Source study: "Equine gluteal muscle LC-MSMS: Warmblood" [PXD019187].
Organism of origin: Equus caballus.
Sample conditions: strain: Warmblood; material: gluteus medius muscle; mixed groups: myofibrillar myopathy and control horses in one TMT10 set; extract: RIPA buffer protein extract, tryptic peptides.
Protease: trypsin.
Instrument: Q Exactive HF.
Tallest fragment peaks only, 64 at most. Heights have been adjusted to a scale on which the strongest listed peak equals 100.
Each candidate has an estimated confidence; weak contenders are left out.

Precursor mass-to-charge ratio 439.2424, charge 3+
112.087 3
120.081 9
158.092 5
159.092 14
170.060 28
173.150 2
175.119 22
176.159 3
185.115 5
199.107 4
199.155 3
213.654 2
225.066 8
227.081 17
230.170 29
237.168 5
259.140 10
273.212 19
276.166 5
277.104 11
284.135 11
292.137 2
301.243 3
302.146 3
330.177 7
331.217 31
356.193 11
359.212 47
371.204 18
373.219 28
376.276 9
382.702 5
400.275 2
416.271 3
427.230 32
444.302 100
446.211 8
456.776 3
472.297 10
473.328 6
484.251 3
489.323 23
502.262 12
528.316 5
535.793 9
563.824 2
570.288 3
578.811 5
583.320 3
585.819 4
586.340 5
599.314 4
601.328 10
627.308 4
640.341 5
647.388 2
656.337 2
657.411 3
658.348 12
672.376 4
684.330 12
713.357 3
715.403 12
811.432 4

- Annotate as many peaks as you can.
  y1 +R at 175.119, y2 +T at 276.166, y3 +P at 373.219, y4 +E at 502.262, y5 +V at 601.328, y6 +G at 658.348, b1 +(tmt)-E at 359.212, b2 +I at 472.297, b4 +WG at 715.403, y1-NH3 at 158.092, y2-NH3 at 259.140, y3-NH3 at 356.193, y4-H2O at 484.251, y5-H2O at 583.320, a1 at 331.217, a2 at 444.302, internal-PT at 199.107, imm(R-NH3) at 112.087, imm(W) at 159.092, intact tag at 230.170

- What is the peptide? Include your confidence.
  (tmt)-EIWGVEPTR
Estimated probability: 0.99